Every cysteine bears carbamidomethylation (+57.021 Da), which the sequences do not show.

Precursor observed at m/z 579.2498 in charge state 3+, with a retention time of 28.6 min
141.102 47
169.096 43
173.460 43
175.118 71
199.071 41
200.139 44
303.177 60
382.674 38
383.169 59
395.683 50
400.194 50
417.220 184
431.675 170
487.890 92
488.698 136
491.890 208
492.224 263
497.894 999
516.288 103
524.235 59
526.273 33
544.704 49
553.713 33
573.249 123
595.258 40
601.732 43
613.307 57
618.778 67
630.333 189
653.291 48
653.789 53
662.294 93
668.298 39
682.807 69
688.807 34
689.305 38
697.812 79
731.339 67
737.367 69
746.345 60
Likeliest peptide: EDPASPWLGDNVNAGR with a calcium ion in place of two protons (+37.947 Da); the site is not settled
Certainty: very likely
Next best: none
Source protein: Major outer membrane protein (HMPREF0397_1003, D5RCR8)
Position in protein: 78-93
Organism: Fusobacterium nucleatum
What each peak is: 175.118 [y1], 303.177 [y3], 400.194 [y4-17], 417.220 [y4], 497.894 [y14(3+)], 516.288 [y5], 573.249 [parent-18(3+)], 613.307 [y6-17], 618.778 [y11(2+)], 630.333 [y6], 653.291 [y12-18(2+)], 653.789 [y12-17(2+)], 662.294 [y12(2+)], 688.807 [y13-18(2+)], 689.305 [y13-17(2+)], 697.812 [y13(2+)], 746.345 [y14(2+)]

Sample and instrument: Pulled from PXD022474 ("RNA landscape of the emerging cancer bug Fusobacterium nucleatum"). The origin of the sample is Fusobacterium nucleatum subsp. nucleatum ATCC 23726. Conditions of this sample: strain: ATCC 23726. Proteins were subjected to digestion with trypsin. MS/MS on Orbitrap Fusion, fragmentation by HCD.